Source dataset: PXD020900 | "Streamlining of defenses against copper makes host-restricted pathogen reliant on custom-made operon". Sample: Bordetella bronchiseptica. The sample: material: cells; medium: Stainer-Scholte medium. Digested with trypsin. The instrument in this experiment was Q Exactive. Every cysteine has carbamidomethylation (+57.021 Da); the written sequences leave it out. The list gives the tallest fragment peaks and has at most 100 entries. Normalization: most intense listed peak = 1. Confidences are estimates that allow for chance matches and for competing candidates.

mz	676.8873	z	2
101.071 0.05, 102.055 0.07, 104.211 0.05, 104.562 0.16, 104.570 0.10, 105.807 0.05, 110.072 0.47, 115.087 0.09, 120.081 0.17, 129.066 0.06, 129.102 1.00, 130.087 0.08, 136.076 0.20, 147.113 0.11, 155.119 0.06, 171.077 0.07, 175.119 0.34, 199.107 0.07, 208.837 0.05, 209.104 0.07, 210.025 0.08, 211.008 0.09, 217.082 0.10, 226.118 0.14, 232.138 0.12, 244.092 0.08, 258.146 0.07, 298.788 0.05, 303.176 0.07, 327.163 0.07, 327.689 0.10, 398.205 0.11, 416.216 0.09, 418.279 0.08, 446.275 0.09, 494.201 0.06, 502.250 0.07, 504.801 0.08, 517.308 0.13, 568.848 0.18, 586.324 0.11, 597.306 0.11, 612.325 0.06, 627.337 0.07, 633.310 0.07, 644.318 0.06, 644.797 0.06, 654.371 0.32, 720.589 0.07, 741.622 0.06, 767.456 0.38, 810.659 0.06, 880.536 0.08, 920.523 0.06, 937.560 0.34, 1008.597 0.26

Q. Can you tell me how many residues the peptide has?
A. Its length is 13 residues.

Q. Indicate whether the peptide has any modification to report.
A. No.

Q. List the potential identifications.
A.
1) TDKAGIIHATIGR 99%

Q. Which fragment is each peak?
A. [(110.072, "imm H"), (767.456, "y7"), (175.119, "y1"), (937.560, "y9"), (654.371, "y6"), (1008.597, "y10"), (568.848, "y11^2"), (517.308, "y5"), (232.138, "y2"), (586.324, "b6"), (398.205, "b4-H2O"), (217.082, "b2"), (327.689, "y6^2"), (416.216, "b4"), (446.275, "y4"), (504.801, "y10^2"), (880.536, "y8"), (327.163, "b3-H2O"), (209.104, "HA internal"), (129.066, "AG internal"), (920.523, "y9-NH3"), (101.071, "AG-CO internal")]

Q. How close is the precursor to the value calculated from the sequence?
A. theoretical_mz=676.8859; error=+2.1 ppm.

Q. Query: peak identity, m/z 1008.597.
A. The m/z 1008.597 peak is y10, meaning the last 10 residues (AGIIHATIGR), charge 1+.

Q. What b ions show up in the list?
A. b2, b4 and b6.